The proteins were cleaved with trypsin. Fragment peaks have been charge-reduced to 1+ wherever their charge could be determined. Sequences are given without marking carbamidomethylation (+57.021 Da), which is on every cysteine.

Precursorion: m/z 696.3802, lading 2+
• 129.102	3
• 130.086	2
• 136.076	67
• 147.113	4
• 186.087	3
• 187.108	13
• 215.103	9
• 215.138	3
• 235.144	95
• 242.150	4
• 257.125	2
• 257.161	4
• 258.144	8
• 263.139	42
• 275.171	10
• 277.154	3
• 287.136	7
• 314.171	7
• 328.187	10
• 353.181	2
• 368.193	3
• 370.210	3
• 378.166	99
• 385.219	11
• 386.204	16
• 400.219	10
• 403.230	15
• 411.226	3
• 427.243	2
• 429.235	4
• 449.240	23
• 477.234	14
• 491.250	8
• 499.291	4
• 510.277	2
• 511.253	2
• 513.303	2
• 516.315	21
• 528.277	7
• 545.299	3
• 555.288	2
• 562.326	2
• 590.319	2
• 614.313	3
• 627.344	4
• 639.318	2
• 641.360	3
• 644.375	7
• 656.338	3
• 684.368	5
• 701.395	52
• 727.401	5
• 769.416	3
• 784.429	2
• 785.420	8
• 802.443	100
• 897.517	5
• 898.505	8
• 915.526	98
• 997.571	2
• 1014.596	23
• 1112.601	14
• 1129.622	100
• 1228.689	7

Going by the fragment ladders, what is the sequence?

Precursor record: m/z 696.3802 | charge 2+ | neutral mass 1390.746 Da.

y series (read from the C-terminus; start 19.018, water plus a proton):
y1 147.113: +128.095 = K
y2 275.171: +128.058 = Q
y3 403.230: +128.059 = Q
y4 516.315: +113.085 = L/I
y5 644.375: +128.060 = Q
y6 701.395: +57.020 = G
y7 802.443: +101.048 = T
y8 915.526: +113.083 = L/I
y9 1014.596: +99.070 = V
y10 1129.622: +115.026 = D
y11 1228.689: +99.067 = V
Step from the last y ion to MH+: 163.06 = Y

b series, N-terminal residue first, counted from a proton (1.007):
b2 263.139: +262.132 = a gap consistent with V + Y
b3 378.166: +115.027 = D
b4 477.234: +99.068 = V
b5 590.319: +113.085 = L/I

The peptide that matches is YVDVLTGQLQQK, with a calculated mass of 1390.746 Da. The masses do not tell L from I, so that choice is not read from the ladders.

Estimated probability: 99%
Marked peaks: 147.113 y1; 275.171 y2; 403.230 y3; 516.315 y4; 644.375 y5; 701.395 y6; 802.443 y7; 915.526 y8; 1014.596 y9; 1129.622 y10; 1228.689 y11; 263.139 b2; 378.166 b3; 477.234 b4; 590.319 b5; 129.102 y1-H2O; 130.086 y1-NH3; 257.161 y2-H2O; 258.144 y2-NH3; 385.219 y3-H2O; 386.204 y3-NH3; 499.291 y4-NH3; 627.344 y5-NH3; 684.368 y6-NH3; 784.429 y7-H2O; 785.420 y7-NH3; 897.517 y8-H2O; 898.505 y8-NH3; 997.571 y9-NH3; 1112.601 y10-NH3; 235.144 a2; 449.240 a4; 562.326 a5; 186.087 internal GQ; 187.108 internal VD-CO; 215.103 internal VD; 215.138 internal LT; 242.150 internal QL; 257.125 internal QQ; 287.136 internal TGQ; 314.171 internal VDV; 328.187 internal DVL; 370.210 internal QLQ; 400.219 internal LTGQ; 429.235 internal DVLT; 136.076 immonium Y